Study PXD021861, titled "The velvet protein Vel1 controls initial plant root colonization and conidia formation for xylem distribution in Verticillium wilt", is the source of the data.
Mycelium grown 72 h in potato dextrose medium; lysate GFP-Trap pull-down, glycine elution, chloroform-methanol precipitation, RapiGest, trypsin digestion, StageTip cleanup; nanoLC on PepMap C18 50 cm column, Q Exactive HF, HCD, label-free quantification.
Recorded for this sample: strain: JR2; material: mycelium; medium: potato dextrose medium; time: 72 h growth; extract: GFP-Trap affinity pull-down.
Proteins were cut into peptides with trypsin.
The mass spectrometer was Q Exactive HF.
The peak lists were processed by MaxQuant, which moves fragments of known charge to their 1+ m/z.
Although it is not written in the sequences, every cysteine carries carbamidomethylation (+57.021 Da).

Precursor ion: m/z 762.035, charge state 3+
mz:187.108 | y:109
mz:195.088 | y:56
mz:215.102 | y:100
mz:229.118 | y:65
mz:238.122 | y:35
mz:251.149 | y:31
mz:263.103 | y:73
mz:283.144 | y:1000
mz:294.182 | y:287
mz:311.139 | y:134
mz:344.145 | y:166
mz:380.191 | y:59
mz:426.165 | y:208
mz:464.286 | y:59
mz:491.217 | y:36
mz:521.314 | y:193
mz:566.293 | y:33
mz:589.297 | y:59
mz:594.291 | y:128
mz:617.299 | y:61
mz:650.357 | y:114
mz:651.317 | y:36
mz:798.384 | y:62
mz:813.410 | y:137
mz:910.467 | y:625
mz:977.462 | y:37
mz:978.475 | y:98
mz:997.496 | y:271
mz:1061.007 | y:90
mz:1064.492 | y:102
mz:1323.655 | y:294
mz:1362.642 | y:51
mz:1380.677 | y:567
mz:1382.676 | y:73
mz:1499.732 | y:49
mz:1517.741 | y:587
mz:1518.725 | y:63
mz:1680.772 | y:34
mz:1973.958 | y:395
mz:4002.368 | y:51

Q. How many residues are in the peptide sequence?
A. The peptide has 20 residues.

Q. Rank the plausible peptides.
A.
#1 YFDVEIHGPTQSPYEGGIFK - 99%

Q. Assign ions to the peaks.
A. DV-CO internal 187.108, HG internal 195.088, DV internal 215.102, VE internal 229.118, IH internal 251.149, FD internal 263.103, a_2 283.144, y_2 294.182, b_2 311.139, DVE internal 344.145, EIH internal 380.191, b_3 426.165, y_4 464.286, FDVE internal 491.217, y_5 521.314, y_6 650.357, y_7 813.410, y_8 910.467, y_18-H2O²⁺ 978.475, y_9 997.496, y_19²⁺ 1061.007, y_12 1323.655, y_13 1380.677, y_14-H2O 1499.732, y_14 1517.741, y_18 1973.958

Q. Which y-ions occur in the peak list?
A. y2, y4, y5, y6, y7, y8, y9, y12, y13, y14, y18 and y19.

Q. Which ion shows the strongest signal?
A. Peak m/z 283.144 -> a_2: the first 2 residues (YF), charge 1+, minus CO.

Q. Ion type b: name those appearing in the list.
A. b2 and b3.

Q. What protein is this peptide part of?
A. E2 ubiquitin-conjugating enzyme (BJF96_g7843, A0A2J8EI07), residues 33 to 52.